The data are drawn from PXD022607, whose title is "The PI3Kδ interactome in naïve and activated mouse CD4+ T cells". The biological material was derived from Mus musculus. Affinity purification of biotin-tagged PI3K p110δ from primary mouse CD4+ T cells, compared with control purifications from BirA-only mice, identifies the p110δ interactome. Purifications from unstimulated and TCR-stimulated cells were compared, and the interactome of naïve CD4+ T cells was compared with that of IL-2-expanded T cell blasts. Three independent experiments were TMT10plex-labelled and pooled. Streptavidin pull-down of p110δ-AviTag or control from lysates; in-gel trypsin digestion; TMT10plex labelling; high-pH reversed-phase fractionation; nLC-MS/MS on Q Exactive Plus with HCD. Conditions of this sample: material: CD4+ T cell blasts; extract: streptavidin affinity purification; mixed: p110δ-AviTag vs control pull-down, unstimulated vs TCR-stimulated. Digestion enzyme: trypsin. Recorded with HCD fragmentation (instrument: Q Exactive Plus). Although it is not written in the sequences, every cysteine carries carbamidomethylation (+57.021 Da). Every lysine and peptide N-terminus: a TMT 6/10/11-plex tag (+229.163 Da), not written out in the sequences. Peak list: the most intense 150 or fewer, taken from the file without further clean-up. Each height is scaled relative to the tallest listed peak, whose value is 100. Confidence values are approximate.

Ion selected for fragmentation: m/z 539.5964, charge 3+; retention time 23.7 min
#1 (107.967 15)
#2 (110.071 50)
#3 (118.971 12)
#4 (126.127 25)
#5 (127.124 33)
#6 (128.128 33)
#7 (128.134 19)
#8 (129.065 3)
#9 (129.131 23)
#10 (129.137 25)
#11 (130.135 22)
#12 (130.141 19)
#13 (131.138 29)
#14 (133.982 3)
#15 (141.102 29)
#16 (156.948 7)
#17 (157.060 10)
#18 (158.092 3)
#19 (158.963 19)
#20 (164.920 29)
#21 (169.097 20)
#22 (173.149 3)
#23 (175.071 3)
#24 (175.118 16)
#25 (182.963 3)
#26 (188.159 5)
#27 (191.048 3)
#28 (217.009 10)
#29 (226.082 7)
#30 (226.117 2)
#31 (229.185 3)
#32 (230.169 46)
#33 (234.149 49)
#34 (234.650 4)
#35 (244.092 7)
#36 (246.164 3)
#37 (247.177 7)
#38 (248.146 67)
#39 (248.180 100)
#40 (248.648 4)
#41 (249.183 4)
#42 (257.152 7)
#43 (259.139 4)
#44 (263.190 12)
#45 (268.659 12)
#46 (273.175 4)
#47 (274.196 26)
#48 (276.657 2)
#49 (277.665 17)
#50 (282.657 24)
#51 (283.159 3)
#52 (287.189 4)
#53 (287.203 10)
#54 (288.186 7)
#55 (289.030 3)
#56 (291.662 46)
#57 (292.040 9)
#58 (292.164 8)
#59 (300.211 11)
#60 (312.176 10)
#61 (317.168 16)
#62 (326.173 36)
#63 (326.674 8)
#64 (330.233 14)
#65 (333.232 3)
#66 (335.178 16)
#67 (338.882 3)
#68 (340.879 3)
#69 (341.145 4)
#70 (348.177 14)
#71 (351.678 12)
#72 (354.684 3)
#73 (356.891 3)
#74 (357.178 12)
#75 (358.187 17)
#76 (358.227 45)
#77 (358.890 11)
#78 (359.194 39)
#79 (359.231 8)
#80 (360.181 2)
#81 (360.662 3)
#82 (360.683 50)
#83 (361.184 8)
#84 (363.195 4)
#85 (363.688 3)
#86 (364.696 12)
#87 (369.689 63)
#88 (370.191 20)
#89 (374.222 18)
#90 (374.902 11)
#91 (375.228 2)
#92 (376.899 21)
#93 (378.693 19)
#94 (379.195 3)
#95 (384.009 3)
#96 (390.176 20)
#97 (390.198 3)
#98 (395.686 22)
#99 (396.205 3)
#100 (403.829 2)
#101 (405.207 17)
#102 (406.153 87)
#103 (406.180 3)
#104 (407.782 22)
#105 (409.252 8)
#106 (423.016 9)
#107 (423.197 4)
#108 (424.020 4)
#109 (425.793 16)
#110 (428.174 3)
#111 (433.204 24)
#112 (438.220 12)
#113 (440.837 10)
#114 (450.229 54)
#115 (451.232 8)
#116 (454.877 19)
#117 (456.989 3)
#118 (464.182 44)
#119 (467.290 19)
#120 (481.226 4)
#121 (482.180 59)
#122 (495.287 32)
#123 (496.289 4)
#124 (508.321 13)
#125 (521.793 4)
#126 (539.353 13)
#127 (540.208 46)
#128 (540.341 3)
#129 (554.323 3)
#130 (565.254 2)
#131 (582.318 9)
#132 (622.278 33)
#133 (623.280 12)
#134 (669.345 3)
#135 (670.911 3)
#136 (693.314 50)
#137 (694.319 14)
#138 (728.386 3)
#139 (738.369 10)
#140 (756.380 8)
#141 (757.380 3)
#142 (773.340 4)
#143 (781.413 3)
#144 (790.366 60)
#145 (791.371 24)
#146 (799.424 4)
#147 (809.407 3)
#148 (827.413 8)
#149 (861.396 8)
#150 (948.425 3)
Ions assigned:
175.12: y1 +R
363.20: y3 +ST
450.23: y4 +S
565.25: y5 +D
622.28: y6 +G
693.31: y7 +A
790.37: y8 +P
395.69: y8²⁺
861.40: y9 +A
948.43: y10 +S
287.19: b1 +G
358.23: b2 +A
495.29: b3 +H
248.15: b3²⁺
582.32: b4 +S
291.66: b4²⁺
669.35: b5 +S
335.18: b5²⁺
756.38: b6 +S
378.69: b6²⁺
827.41: b7 +A
158.09: y1-NH3
259.14: y2-NH3
433.20: y4-NH3
773.34: y8-NH3
282.66: b4-H2O²⁺
326.17: b5-H2O²⁺
738.37: b6-H2O
369.69: b6-H2O²⁺
809.41: b7-H2O
405.21: b7-H2O²⁺
330.23: a2
467.29: a3
554.32: a4
728.39: a6
799.42: a7
129.07: AG internal
141.10: AP-CO internal
157.06: SS-H2O internal
169.10: AP internal
175.07: SS internal
226.12: PAG internal
244.09: AGD internal
341.15: PAGD internal
428.17: PAGDS internal
110.07: imm. H
230.17: intact tag
126.13: reporter
127.12: reporter
128.13: reporter
128.13: reporter
129.13: reporter
129.14: reporter
130.14: reporter
130.14: reporter
131.14: reporter
248.65: b3²⁺ isotope
283.16: b4-H2O²⁺ isotope
292.16: b4²⁺ isotope
326.67: b5-H2O²⁺ isotope
359.23: b2 isotope
370.19: b6-H2O²⁺ isotope
379.20: b6²⁺ isotope
451.23: y4 isotope
496.29: b3 isotope
623.28: y6 isotope
694.32: y7 isotope
757.38: b6 isotope
791.37: y8 isotope
ID: GAHSSSAPAGDSSTR (almost certain)
PTMs: only the fixed ones; Elemental formula: C61[13C]4H106N21[15N]O26; Monoisotopic mass: 1615.7753 Da; Matched intensity: 53%; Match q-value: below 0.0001; Stretches of unproven order: S13-T14